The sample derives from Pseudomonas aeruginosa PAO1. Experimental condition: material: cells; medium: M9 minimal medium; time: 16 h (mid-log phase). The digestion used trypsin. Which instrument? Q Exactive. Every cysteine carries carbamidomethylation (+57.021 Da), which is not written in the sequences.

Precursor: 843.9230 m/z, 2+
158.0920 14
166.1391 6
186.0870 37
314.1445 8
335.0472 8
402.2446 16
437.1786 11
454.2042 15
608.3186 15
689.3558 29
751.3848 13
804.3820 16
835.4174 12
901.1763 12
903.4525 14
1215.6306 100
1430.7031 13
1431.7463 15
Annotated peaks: 158.0920 (a2) | 186.0870 (b2) | 314.1445 (b4) | 402.2446 (y3) | 454.2042 (b6-H2O) | 608.3186 (y11++) | 689.3558 (y6) | 751.3848 (y15++) | 804.3820 (y7) | 903.4525 (y8) | 1215.6306 (y11)
Best match: NAAGSAPSKVDATDNLR (0.99)
Monoisotopic mass: 1685.8333 Da
Share of listed intensity explained: 78%
From protein: Motility hub protein FimV (fimV, Q9HZA6)
Location: 276-292
Species: Pseudomonas aeruginosa
Stretches of unproven order: N1-A2, A3-G4, S5-A6, P7-K9, A12-D14, N15-R17